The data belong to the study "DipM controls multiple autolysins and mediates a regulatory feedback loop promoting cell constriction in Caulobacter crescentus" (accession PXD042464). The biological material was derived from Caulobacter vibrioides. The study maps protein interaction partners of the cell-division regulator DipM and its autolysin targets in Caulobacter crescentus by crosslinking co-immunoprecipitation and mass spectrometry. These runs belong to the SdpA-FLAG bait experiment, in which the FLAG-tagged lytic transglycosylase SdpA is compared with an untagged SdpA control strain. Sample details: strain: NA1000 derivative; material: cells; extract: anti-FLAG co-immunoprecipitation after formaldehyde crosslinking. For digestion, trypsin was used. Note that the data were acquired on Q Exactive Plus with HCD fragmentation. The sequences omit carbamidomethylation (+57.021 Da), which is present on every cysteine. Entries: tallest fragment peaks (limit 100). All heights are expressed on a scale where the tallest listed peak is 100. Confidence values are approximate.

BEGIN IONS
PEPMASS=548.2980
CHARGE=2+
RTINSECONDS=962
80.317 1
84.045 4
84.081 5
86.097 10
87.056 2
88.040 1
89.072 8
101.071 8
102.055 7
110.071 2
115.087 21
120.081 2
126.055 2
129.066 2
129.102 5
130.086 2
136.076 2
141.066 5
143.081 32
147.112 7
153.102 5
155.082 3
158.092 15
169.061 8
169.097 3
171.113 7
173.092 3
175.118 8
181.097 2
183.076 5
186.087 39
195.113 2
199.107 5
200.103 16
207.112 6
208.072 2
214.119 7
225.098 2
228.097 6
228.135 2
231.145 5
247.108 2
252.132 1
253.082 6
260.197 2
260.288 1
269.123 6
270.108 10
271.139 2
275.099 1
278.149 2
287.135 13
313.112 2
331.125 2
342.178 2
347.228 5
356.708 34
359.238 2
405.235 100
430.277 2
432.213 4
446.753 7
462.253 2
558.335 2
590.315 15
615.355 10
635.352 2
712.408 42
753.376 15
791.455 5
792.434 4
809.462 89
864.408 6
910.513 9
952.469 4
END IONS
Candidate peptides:
1. NATPPGQAALR - almost certain
Calculated mass: 1094.5833 Da; Mass error: -1.6 ppm; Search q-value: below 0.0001; Organism: Caulobacter vibrioides; Observed mass: 1094.581 Da
Fragment matches:
* 84.045 = imm(Q-NH3)
* 86.097 = imm(L/I)
* 87.056 = a1
* 101.071 = imm(Q)
* 115.087 = int. AA-CO
* 143.081 = int. AA
* 155.082 = int. PG
* 158.092 = a2
* 169.061 = b2-NH3
* 171.113 = int. TP-CO
* 173.092 = int. AT
* 175.118 = y1
* 181.097 = int. TP-H2O
* 186.087 = b2
* 195.113 = int. PP
* 199.107 = int. TP
* 200.103 = int. QA
* 252.132 = int. PPG
* 269.123 = b3-H2O
* 270.108 = b3-NH3
* 271.139 = int. QAA
* 287.135 = b3
* 356.708 = y7(2+)
* 359.238 = y3
* 405.235 = y8(2+)
* 430.277 = y4
* 446.753 = y9-H2O(2+)
* 558.335 = y5
* 615.355 = y6
* 712.408 = y7
* 792.434 = y8-NH3
* 809.462 = y8
* 910.513 = y9